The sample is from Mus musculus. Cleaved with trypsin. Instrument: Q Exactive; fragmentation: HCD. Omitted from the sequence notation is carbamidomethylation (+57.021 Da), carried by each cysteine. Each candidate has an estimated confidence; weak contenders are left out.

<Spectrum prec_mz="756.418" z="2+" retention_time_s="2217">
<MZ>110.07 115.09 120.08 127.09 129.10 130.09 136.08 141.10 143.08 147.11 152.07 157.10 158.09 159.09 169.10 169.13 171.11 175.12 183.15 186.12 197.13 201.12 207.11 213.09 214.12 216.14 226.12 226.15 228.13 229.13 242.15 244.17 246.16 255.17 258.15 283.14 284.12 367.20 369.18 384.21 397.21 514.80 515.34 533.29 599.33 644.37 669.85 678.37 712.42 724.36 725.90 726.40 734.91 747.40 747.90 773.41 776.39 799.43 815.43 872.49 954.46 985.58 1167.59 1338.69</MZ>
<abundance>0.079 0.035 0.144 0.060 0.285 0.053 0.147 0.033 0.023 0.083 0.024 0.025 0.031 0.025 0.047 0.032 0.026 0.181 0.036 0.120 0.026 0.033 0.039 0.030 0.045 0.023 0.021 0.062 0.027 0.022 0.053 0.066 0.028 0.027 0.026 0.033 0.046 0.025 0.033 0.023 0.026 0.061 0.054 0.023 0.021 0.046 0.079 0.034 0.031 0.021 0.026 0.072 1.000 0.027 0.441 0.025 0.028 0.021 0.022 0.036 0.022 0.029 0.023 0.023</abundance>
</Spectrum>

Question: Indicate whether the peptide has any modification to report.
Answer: Yes. Mods: carbamylation on the N-terminus.

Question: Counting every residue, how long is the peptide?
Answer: 13 residues.

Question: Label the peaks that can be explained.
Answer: 175.12 = y1 +R, 246.16 = y2 +A, 515.34 = y5 +AVV, 644.37 = y6 +E, 773.41 = y7 +E, 872.49 = y8 +V, 514.80 = y9^2 +R, 678.37 = y12^2 +PTE, 157.10 = b1 +[+43.0058]-L, 1167.59 = b10, 158.09 = y1-17, 229.13 = y2-17, 1338.69 = y12-17, 669.85 = y12-17^2, 129.10 = a1, 226.15 = a2, 747.40 = parent-18^2, 747.90 = parent-17^2

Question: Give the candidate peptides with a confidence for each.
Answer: [+43.0058]-LPTERVEEAVVAR [90%]

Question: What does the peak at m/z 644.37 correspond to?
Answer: The peak at m/z 644.37 comes from y6, that is, the last 6 residues (EAVVAR), charge 1+.

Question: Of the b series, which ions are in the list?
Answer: b1 and b10.

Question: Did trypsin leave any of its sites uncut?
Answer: Missed after R5; count 1.

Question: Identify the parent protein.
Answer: Ribosome biogenesis regulatory protein homolog (Rrs1, Q9CYH6), residues 79 to 91.